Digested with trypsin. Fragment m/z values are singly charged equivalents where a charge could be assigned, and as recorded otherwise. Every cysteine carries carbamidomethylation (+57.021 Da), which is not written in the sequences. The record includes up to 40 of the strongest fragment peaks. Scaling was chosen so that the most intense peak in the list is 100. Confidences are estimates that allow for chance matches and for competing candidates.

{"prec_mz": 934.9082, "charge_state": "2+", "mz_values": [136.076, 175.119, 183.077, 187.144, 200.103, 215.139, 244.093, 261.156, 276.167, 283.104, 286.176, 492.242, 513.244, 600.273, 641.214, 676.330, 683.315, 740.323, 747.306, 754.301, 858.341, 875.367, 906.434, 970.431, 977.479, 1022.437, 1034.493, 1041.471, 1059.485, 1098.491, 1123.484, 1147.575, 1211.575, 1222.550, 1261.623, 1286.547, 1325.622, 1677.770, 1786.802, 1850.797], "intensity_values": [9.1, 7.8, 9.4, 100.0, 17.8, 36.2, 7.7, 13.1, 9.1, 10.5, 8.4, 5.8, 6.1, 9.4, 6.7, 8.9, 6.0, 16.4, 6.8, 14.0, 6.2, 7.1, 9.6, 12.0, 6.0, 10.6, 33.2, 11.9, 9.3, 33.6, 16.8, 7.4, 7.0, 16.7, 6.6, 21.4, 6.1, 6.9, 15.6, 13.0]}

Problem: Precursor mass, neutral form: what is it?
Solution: (m/z − 1.00728) × 2 = 1867.802 Da.

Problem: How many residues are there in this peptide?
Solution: A total of 17 residues.

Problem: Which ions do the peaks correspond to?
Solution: 175.119 [y1] | 276.167 [y2] | 283.104 [b3-NH3] | 492.242 [y4] | 641.214 [b6-NH3] | 676.330 [y6-CH4SO] | 740.323 [y6] | 754.301 [b7-NH3] | 906.434 [y8-CH4SO] | 970.431 [y8] | 1034.493 [y10-CH4SO] | 1041.471 [y9] | 1098.491 [y10] | 1147.575 [y11-CH4SO] | 1211.575 [y11] | 1261.623 [y12-CH4SO] | 1325.622 [y12]

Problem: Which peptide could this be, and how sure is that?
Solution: QGNEDNLGAMVTM(ox)SETR (confident)

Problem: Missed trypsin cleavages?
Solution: No, none.